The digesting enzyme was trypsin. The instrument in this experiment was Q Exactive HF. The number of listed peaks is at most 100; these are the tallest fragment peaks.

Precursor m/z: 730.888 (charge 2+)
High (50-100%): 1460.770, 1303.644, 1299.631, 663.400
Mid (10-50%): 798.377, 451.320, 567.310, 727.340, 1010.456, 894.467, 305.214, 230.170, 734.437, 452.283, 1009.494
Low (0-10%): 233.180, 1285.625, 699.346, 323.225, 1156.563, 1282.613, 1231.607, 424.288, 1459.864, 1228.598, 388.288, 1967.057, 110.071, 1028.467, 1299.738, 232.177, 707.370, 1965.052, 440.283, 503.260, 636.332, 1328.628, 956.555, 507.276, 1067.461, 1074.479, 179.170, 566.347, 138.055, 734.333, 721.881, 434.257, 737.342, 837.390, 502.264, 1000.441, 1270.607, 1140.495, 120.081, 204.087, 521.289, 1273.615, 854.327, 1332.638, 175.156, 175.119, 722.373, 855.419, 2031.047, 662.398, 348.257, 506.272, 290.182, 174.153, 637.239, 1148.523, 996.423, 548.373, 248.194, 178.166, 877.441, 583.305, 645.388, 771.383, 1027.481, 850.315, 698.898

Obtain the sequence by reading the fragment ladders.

The precursor, m/z 730.888 with charge state 2+, has neutral mass 1459.761 Da.

y ladder, starting at 19.018 for water plus a proton, read from the C-terminus:
y1 451.320: +432.302 = K(+304.21)
y2 566.347: +115.027 = D
y3 663.400: +97.053 = P
y4 734.437: +71.037 = A
y5 894.467: +160.030 = C(+57.02)
y6 1009.494: +115.027 = D
The last y ion falls 451.27 short of MH+, which corresponds to F with the terminal +304.21

Starting from a proton (1.007), the b series reads from the N-terminus:
b1 452.283: +451.276 = F with the terminal +304.21
b2 567.310: +115.027 = D
b3 727.340: +160.030 = C(+57.02)
b4 798.377: +71.037 = A
b6 1010.456: +212.079 = tentatively D + P, order unknown
Last b ion to whole peptide (MH+, less water): 432.30 = K(+304.21)

The peptide in the match is [TMTpro]-FDC[Carbamidomethyl]APDK[TMTpro], at 1459.763 Da by calculation.

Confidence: 0.99
Peak assignments:
451.320,y1 +K[TMTpro]
566.347,y2 +D
663.400,y3 +P
734.437,y4 +A
894.467,y5 +C[Carbamidomethyl]
1009.494,y6 +D
452.283,b1 +[TMTpro]-F
567.310,b2 +D
727.340,b3 +C[Carbamidomethyl]
798.377,b4 +A
1010.456,b6 +PD
645.388,y3-18
877.441,y5-17
424.288,a1
699.346,a3
721.881,precursor-18(2+)
722.373,precursor-17(2+)
1460.770,precursor
120.081,Imm-F
305.214,tag ion